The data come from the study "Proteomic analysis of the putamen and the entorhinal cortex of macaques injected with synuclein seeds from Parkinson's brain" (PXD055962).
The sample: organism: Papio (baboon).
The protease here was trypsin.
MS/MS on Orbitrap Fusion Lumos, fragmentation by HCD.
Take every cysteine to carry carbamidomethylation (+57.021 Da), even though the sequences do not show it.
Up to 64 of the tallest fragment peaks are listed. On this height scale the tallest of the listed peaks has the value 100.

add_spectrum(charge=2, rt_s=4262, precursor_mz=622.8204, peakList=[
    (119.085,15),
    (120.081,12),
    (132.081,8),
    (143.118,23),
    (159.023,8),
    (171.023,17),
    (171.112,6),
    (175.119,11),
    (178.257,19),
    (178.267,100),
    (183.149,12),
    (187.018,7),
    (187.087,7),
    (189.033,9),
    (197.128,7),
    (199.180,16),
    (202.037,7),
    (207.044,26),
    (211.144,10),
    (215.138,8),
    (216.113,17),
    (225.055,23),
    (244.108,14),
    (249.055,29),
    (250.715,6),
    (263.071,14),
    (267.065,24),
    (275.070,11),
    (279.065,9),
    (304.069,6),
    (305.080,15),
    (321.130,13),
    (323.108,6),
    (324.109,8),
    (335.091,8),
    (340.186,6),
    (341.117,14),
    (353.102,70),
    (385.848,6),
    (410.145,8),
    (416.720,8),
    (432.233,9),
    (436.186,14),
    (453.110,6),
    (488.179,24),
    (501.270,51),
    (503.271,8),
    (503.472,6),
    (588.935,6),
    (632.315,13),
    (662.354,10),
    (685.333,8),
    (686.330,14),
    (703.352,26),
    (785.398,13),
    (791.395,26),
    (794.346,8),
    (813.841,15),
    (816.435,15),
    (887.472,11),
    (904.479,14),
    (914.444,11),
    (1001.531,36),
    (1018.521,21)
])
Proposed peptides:
* GWPLELLCEK, probability 0.95
Mods: only the fixed ones; Elemental formula: C57H89N13O16S; Error: -0.7 ppm; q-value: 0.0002; Observed mass: 1243.626 Da
Ions assigned: a2 at 216.113, b2 at 244.108, y3 at 436.186, y8(2+) at 501.270, y5 at 662.354, y6 at 791.395, y7 at 904.479, y8 at 1001.531